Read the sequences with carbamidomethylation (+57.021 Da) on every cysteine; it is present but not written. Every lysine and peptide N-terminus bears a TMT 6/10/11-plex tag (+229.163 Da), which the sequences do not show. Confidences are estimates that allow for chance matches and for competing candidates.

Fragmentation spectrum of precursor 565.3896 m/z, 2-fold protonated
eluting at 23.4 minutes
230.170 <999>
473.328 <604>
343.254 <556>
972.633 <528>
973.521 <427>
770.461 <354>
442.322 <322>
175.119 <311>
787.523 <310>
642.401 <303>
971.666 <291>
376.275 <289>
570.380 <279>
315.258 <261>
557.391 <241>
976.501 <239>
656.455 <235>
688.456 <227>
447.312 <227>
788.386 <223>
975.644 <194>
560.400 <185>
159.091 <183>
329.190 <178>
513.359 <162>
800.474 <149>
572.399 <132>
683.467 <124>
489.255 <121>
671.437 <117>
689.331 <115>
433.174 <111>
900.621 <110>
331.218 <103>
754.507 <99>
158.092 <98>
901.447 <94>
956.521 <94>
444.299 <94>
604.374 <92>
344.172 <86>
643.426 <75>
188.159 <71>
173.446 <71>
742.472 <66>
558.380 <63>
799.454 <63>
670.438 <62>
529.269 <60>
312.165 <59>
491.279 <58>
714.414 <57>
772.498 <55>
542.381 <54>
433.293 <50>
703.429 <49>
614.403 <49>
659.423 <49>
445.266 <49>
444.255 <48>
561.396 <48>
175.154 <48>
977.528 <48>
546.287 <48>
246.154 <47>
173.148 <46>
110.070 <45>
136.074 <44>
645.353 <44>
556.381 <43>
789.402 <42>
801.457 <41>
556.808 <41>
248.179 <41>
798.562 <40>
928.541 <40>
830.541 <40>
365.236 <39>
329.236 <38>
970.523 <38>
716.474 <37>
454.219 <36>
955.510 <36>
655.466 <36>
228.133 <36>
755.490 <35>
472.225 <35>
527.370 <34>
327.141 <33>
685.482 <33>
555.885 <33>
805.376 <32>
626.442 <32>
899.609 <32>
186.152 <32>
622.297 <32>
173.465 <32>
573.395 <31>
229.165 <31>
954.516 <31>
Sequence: IVAGIAK [fairly high, 95%]
Modifications: only the fixed ones
Formula: C47[13C]8H98N10[15N]2O12
Error: +0.9 ppm
Share of listed intensity explained: 33%
Bonds covered: 6 of 6
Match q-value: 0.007
Neutral mass: 1128.765 Da
Stretches of unproven order: none
Labelled peaks:
- 376.275: y(1)
- 447.312: y(2)
- 560.400: y(3)
- 688.456: y(5)
- 787.523: y(6)
- 343.254: b(1)
- 442.322: b(2)
- 513.359: b(3)
- 570.380: b(4)
- 683.467: b(5)
- 754.507: b(6)
- 315.258: a(1)
- 655.466: a(5)
- 556.381: prec-H2O²⁺
- 228.133: int(VAG)
- 230.170: tag ion

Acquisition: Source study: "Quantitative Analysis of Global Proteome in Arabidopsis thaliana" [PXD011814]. Sampled organism(s): Arabidopsis thaliana. Sample conditions: material: seedling. Digestion enzyme: trypsin. For these measurements the instrument was Q Exactive and fragmentation was done by HCD.